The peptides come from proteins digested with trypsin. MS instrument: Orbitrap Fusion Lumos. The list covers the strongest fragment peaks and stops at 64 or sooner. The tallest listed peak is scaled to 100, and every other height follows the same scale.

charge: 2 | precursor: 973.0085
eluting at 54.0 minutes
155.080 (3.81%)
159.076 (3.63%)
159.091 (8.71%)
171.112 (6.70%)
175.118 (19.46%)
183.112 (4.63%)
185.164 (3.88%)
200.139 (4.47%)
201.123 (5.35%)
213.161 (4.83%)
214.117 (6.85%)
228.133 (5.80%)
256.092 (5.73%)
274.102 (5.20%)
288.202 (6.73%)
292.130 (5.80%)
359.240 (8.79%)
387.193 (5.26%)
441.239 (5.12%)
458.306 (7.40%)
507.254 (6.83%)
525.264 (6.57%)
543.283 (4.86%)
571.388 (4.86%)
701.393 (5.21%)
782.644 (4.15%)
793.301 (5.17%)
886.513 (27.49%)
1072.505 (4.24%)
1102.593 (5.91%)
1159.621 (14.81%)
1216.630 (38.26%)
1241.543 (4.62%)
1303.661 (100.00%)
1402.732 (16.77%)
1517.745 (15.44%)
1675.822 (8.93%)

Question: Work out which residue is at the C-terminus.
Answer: Arginine, R.

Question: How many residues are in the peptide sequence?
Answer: Peptide length = 20 residues.

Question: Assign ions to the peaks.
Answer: 175.118 = y(1) +R | 288.202 = y(2) +I | 359.240 = y(3) +A | 458.306 = y(4) +V | 571.388 = y(5) +L | 886.513 = y(8) +PSM | 1102.593 = y(10) +ES | 1159.621 = y(11) +G | 1216.630 = y(12) +G | 1303.661 = y(13) +S | 1402.732 = y(14) +V | 1517.745 = y(15) +D | 1675.822 = y(17) +GT | 525.264 = b(6)-H2O | 159.076 = int GT | 171.112 = int GL | 185.164 = int LV-CO | 213.161 = int LV | 228.133 = int GLG | 256.092 = int GTD-H2O | 274.102 = int GTD

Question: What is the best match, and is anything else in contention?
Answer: VGLGTDVSGGESPSMLVAIR
Certainty: firm
Also possible: none in contention

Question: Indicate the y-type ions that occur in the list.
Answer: y1, y2, y3, y4, y5, y8, y10, y11, y12, y13, y14, y15 and y17.

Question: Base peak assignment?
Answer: The peak at m/z 1303.661 is assigned to y(13), which represents the last 13 residues (SGGESPSMLVAIR), charge 1+.